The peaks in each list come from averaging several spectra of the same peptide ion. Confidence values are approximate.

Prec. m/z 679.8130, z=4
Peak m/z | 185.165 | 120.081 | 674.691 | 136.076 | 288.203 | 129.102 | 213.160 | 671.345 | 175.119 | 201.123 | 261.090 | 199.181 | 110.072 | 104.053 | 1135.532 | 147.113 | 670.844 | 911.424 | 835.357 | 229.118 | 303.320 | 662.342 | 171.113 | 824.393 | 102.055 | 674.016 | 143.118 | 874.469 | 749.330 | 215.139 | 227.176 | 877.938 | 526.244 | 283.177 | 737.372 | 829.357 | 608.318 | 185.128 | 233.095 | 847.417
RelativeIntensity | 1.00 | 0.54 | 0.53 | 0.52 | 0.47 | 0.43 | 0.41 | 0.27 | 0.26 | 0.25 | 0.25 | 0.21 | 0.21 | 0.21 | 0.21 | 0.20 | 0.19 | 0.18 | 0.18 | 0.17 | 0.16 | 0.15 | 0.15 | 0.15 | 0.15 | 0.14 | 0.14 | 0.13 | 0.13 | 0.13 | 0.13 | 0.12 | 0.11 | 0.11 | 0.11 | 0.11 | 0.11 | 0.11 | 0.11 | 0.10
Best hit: IVEEN[Deamidated]GEKFMLFYGM[Oxidation]SSESAM[Oxidation]KR (0.55); or IVEEN[Deamidated]GEKFM[Oxidation]LFYGMSSESAM[Oxidation]KR (0.30)
Species: Escherichia coli
Fragment assignments (first sequence):
ion	m/z
a2	185.165
F immonium	120.081
Y immonium	136.076
b2	213.160
y1	175.119
internal VE-CO	201.123
M immonium	104.053
y8	911.424
internal VE	229.118
y7	824.393
E immonium	102.055
y19+++	749.330
y5	608.318
y8-CH4SO	847.417

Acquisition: Source organism: Escherichia coli. Ions fragmented via HCD.